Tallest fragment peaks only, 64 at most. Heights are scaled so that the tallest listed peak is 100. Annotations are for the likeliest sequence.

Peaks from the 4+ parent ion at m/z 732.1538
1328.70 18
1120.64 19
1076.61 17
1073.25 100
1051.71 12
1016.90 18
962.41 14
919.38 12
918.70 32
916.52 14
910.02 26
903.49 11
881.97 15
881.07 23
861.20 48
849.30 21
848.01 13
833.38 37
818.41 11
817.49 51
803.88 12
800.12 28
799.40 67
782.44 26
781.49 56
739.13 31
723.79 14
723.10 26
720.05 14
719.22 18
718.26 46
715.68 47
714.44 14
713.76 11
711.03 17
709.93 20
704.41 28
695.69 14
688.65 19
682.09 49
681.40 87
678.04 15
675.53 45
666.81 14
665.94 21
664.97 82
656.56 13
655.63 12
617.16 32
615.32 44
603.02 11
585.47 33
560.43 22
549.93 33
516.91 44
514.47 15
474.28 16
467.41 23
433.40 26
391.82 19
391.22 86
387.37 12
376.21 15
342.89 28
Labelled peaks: y1 +K(+229.16) 376.21; y4(2+) +PPN 342.89; y5 +P 781.49; y5(2+) 391.22; y12(2+) 799.40; y13(2+) +V 849.30; b11 1328.70; b11(2+) 664.97; b12(2+) +P 713.76; b17(2+) 1016.90; b18(2+) +I 1073.25; b12-18(2+) 704.41; y5 M+1 782.44
Peptide matches:
* (+229.16)-VISPTGNEAMVPSVC(+57.02)FLIPPPNK(+229.16) - tentative, 60%

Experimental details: Sample organism: Homo sapiens. The protease used was trypsin. Which instrument and fragmentation? Orbitrap Fusion Lumos and CID. Low-resolution MS/MS; allow 0.5 m/z on fragment masses.